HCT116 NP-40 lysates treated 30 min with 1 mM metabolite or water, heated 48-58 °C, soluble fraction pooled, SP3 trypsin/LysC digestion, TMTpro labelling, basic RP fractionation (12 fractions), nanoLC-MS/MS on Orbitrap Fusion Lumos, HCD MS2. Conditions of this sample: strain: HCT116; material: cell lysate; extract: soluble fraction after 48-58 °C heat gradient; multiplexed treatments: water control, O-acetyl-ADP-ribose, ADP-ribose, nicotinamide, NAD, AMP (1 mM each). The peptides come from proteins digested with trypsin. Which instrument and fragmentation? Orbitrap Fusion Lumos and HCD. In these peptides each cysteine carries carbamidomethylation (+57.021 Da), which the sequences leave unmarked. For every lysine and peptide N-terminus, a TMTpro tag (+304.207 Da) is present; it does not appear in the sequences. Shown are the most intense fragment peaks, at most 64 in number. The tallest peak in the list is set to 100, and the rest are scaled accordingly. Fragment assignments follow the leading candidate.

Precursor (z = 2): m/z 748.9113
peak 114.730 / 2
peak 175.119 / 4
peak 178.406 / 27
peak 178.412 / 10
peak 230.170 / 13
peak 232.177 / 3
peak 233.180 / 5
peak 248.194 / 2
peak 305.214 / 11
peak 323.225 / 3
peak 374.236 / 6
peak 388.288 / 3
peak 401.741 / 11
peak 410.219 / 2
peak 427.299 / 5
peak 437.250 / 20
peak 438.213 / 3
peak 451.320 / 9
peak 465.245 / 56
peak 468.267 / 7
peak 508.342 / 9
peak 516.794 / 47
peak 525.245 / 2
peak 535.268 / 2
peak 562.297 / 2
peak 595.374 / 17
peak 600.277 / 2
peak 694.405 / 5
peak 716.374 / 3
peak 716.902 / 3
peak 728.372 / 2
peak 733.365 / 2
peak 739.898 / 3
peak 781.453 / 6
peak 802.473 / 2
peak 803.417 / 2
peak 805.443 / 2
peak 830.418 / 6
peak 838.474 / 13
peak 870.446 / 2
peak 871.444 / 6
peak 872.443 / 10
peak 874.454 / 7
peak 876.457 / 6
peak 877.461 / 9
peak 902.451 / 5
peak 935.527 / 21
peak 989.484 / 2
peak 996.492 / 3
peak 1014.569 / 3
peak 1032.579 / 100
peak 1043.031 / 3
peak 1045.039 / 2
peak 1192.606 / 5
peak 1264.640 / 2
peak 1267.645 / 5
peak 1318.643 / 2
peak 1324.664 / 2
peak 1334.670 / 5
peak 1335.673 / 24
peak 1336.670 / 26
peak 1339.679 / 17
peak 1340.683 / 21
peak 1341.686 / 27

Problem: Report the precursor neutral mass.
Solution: 1495.808 Da, i.e. (m/z − 1.00728) × 2.

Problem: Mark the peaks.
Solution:
* 305.21 = tag ion
* 437.25 = a1
* 438.21 = internal PPGW
* 451.32 = y1
* 465.25 = b1
* 468.27 = y6(2+)
* 508.34 = y2
* 516.79 = y7(2+)
* 525.25 = internal PPGWS
* 562.30 = b2
* 595.37 = y3
* 716.37 = b4
* 781.45 = y4
* 838.47 = y5
* 874.45 = a5
* 902.45 = b5
* 935.53 = y6
* 989.48 = b6
* 1014.57 = y7-18
* 1032.58 = y7

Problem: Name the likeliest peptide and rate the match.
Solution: CPPGWSGK (prob. 99%)